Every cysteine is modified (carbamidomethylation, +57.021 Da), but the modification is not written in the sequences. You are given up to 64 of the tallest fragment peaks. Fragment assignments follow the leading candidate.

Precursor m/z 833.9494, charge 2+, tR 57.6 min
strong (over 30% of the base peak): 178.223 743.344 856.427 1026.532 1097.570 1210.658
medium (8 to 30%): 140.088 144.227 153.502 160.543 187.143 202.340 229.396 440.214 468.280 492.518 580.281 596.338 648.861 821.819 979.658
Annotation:
1026.532 y10
1097.570 y11
856.427 y8
743.344 y7
1210.658 y12
580.281 y6
440.214 b5-NH3
187.143 a2
Plausible peptides:
#1 LTGGQLAGLLYGYGGAR: 90%
Mods: none | Chemical formula: C75H119N21O22 | Theoretical neutral mass: 1665.8839 Da | Explained intensity: 65% | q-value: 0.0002 | Order not shown by the fragments: L1-Q5, G8-L9, G12-R17

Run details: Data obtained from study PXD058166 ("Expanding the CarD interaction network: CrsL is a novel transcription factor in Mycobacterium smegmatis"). This one is from Mycolicibacterium smegmatis. The sample: material: cells; genotype: wild type (untagged); time: stationary phase (24 h); medium: Middlebrook 7H9 with 0.2% glycerol and 0.05% Tween 80; extract: anti-FLAG immunoprecipitation eluate. Digestion of the proteins employed trypsin. MS instrument: Orbitrap Fusion Lumos | fragmentation: HCD.